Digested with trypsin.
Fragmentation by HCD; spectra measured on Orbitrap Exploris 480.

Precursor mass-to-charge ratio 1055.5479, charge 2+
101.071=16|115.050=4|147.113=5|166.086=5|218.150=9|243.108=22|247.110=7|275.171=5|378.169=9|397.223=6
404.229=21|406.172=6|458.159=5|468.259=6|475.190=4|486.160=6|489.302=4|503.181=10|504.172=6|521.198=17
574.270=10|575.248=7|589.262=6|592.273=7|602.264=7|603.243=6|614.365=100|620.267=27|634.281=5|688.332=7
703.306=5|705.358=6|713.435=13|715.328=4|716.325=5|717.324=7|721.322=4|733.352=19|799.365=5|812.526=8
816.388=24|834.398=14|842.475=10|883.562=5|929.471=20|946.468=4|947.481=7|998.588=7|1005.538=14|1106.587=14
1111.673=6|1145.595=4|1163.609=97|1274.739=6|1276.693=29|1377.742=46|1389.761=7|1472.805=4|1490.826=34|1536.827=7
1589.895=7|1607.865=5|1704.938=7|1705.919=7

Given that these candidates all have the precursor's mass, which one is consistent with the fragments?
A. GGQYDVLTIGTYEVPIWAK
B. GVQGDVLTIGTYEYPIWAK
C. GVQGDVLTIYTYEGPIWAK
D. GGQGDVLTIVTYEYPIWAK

Answer: A
Matched b and y fragment ions: 21 for A, 4 for B, 4 for C and 6 for D.

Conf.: 99%
Peak annotations: 101.071 [Imm-Q]; 115.050 [b2]; 147.113 [y1]; 218.150 [y2]; 243.108 [b3]; 397.223 [PIW internal]; 404.229 [y3]; 406.172 [b4]; 468.259 [PIWA internal]; 504.172 [b5-17]; 521.198 [b5]; 592.273 [a6]; 603.243 [b6-17]; 614.365 [y5]; 620.267 [b6]; 705.358 [a7]; 713.435 [y6]; 716.325 [b7-17]; 733.352 [b7]; 816.388 [b8-18]; 834.398 [b8]; 842.475 [y7]; 929.471 [b9-18]; 947.481 [b9]; 1005.538 [y8]; 1106.587 [y9]; 1145.595 [y10-18]; 1163.609 [y10]; 1276.693 [y11]; 1377.742 [y12]; 1472.805 [y13-18]; 1490.826 [y13]; 1589.895 [y14]